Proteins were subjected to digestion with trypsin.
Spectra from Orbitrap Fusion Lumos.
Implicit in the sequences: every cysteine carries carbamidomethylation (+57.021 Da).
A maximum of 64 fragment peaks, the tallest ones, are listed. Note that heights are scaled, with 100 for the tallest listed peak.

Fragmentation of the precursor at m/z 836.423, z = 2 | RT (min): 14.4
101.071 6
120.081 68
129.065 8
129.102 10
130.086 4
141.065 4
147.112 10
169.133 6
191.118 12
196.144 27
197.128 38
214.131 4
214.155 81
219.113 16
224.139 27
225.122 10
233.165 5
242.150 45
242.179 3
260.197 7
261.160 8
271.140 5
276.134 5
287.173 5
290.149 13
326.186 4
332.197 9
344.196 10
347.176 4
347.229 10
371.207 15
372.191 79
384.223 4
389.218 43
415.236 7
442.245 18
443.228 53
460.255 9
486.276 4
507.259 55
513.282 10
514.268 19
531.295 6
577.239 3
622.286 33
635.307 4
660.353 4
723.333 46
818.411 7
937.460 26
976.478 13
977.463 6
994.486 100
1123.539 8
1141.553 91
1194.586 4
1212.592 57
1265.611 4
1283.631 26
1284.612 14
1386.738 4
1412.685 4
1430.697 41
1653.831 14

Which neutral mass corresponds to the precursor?
In daltons, 1670.831, from (m/z − 1.00728) × 2.

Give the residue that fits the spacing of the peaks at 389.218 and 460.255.
The step is 71.037; alanine (A) has residue mass 71.037 and matches it.

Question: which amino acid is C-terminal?
K, that is, lysine.

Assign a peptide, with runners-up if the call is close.
1. QLFAAFGTLTDCSLK (99%)

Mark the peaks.
101.071 -> a1; 120.081 -> F immonium; 129.102 -> y1-H2O; 130.086 -> y1-NH3; 147.112 -> y1; 191.118 -> internal FA-CO; 214.155 -> a2; 219.113 -> internal FA; 224.139 -> b2-H2O; 225.122 -> b2-NH3; 233.165 -> internal LF-CO; 242.150 -> b2; 260.197 -> y2; 261.160 -> internal LF; 276.134 -> internal AFG; 290.149 -> internal FAA; 332.197 -> internal LFA; 347.229 -> y3; 371.207 -> b3-H2O; 372.191 -> b3-NH3; 389.218 -> b3; 442.245 -> b4-H2O; 443.228 -> b4-NH3; 460.255 -> b4; 507.259 -> y4; 513.282 -> b5-H2O; 514.268 -> b5-NH3; 531.295 -> b5; 622.286 -> y5; 660.353 -> b6-H2O; 723.333 -> y6; 818.411 -> b8-H2O; 937.460 -> y8; 976.478 -> y9-H2O; 977.463 -> y9-NH3; 994.486 -> y9; 1123.539 -> y10-H2O; 1141.553 -> y10; 1194.586 -> y11-H2O; 1212.592 -> y11; 1265.611 -> y12-H2O; 1283.631 -> y12; 1412.685 -> y13-H2O; 1430.697 -> y13